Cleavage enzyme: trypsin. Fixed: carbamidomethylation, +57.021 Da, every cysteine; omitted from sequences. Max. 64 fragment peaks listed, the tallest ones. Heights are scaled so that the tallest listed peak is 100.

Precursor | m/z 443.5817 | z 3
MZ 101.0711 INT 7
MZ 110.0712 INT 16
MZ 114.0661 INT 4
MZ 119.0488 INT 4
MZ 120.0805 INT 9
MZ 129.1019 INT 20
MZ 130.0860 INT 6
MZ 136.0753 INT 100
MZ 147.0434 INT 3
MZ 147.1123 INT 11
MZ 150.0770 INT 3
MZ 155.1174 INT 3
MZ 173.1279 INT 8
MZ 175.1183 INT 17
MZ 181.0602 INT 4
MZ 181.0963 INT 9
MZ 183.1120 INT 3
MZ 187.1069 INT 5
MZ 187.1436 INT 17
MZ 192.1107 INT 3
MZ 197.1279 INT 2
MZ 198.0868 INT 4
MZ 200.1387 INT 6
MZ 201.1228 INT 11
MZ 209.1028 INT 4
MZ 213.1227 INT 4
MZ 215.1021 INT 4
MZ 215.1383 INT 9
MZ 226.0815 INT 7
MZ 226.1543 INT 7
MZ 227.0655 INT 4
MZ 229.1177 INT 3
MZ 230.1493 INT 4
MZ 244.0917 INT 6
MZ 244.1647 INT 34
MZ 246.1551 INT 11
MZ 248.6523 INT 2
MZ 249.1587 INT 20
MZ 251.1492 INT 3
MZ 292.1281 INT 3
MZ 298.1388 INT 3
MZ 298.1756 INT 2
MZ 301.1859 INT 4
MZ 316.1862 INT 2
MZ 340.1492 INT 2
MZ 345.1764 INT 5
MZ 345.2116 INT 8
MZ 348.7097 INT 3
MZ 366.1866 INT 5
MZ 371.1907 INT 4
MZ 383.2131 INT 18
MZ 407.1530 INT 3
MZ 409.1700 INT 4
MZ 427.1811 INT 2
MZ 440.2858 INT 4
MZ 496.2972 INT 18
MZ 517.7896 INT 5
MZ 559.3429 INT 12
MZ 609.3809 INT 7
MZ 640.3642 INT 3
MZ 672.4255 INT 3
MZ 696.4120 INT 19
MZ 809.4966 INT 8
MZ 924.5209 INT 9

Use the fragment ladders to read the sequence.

The precursor at m/z 443.5817 with charge 3+ has a neutral mass of 1327.723 Da.

Reading the y ions from the C-terminus, with water plus a proton (19.018) as the start:
y1 175.1183: +156.1005 = R
y2 246.1551: +71.0368 = A
y3 383.2131: +137.0580 = H
y4 496.2972: +113.0841 = L/I
y5 609.3809: +113.0837 = L/I
y6 696.4120: +87.0311 = S
y7 809.4966: +113.0846 = L/I
y8 924.5209: +115.0243 = D
Whole peptide (MH+) minus the last y ion: 404.21 = an unresolved gap

Putting the steps together: [404.21 Da]DLSLLHAR. This is not a full sequence. Leu and Ile weigh the same, so both are written L.

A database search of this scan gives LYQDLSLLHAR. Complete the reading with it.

The gap of 404.21 is LYQ, calculated 404.206.
Its calculated mass is 1327.725 Da, and the precursor gives 1327.723.

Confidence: high
Peak annotations: 136.0753 imm Y | 249.1587 a2 | 696.4120 y6 | 383.2131 y3 | 496.2972 y4 | 175.1183 y1 | 110.0712 imm H | 246.1551 y2 | 201.1228 internal LS | 924.5209 y8 | 173.1279 internal LS-28 | 809.4966 y7 | 101.0711 imm Q | 609.3809 y5 | 244.0917 internal QD | 366.1866 y3-17 | 517.7896 y9-18(2+) | 209.1028 internal HA | 251.1492 internal LH | 292.1281 internal YQ | 407.1530 internal YQD | 348.7097 y6(2+) | 183.1120 internal LS-18 | 192.1107 y3(2+) | 229.1177 internal DL | 248.6523 y4(2+)